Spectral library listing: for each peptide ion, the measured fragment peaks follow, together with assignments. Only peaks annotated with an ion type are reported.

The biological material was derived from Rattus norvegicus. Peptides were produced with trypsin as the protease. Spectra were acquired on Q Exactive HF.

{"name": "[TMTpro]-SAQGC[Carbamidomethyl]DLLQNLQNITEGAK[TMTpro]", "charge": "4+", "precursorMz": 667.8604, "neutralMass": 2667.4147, "ms2": [[200.1394,6,"internal NL-CO"],[203.1026,5,"internal TE-CO"],[228.1344,5,"internal NL"],[231.0976,6,"internal TE"],[242.1500,8,"internal LQ"],[243.1088,12,"internal QN"],[276.0650,6,"internal C[Carbamidomethyl]D"],[288.1192,3,"internal TEG"],[305.2146,7,"whole tag"],[333.0865,13,"internal GC[Carbamidomethyl]D"],[356.1929,17,"internal LQN"],[392.2466,9,"b1"],[445.2734,3,"b2-H2O"],[451.3201,53,"y1"],[463.2837,23,"b2"],[469.2773,4,"internal LLQN"],[522.3572,24,"y2"],[563.3494,4,"a3"],[579.3788,67,"y3"],[591.3423,48,"b3"],[631.3385,3,"b4-NH3"],[648.3639,31,"b4"],[690.4119,6,"y4-H2O"],[708.4216,32,"y4"],[791.4603,4,"y5-H2O"],[808.3943,9,"b5"],[809.4688,47,"y5"],[906.3922,3,"b6-NH3"],[922.5509,3,"y6"],[923.4210,100,"b6"],[1008.5126,3,"a7"],[1036.5066,55,"b7"],[1036.5964,7,"y7"],[1131.5779,5,"b8-H2O"],[1149.5898,31,"b8"],[1277.6466,8,"b9"],[1374.6685,4,"b10-NH3"],[1391.6887,11,"b10"],[1504.7754,21,"b11"],[1729.8478,3,"b13-NH3"],[1746.8722,3,"b13"]]}
Estimated probability: 99%